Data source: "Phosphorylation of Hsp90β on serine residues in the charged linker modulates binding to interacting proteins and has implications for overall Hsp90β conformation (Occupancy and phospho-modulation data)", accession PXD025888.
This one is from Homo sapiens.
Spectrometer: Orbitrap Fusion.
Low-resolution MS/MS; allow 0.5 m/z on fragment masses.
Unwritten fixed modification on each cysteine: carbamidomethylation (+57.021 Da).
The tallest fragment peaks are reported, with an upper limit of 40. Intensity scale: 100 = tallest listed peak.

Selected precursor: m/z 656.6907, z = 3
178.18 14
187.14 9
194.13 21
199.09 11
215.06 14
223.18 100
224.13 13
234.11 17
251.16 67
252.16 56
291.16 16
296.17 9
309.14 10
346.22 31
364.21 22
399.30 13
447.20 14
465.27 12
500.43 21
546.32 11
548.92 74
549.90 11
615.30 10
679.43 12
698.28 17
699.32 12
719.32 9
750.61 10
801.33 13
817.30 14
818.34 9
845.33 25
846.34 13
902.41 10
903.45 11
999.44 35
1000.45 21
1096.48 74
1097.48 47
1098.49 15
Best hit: HIITVDGK(+8.01)PPTWSEFPK(+8.01)
P(correct): 0.99
Modifications: a heavy SILAC label on K8 and a heavy SILAC label on K17; Formula: C80[13C]12H138N18[15N]4O25; Error: +0.8 ppm; Explained intensity: 72%; Backbone bonds with an ion: 11 of 16; Observed mass: 1967.050 Da; Order taken from the database: H1-I2, V5-D6, G7-K8, S13-E14, P16-K17
Peaks accounted for: a2 at 223.18, y2-18 or b2-17 at 234.11, b2 at 251.16, y2 at 252.16, b3-18 at 346.22, b3 at 364.21, y3 at 399.30, b4-18 at 447.20, b4 at 465.27, y8^2 at 500.43, b5-18 at 546.32, y9^2 at 548.92, y5 at 615.30, b6 at 679.43, y6 at 801.33, y7 at 902.41, y8 at 999.44, y8+i at 1000.45, y9 at 1096.48, y9+i at 1097.48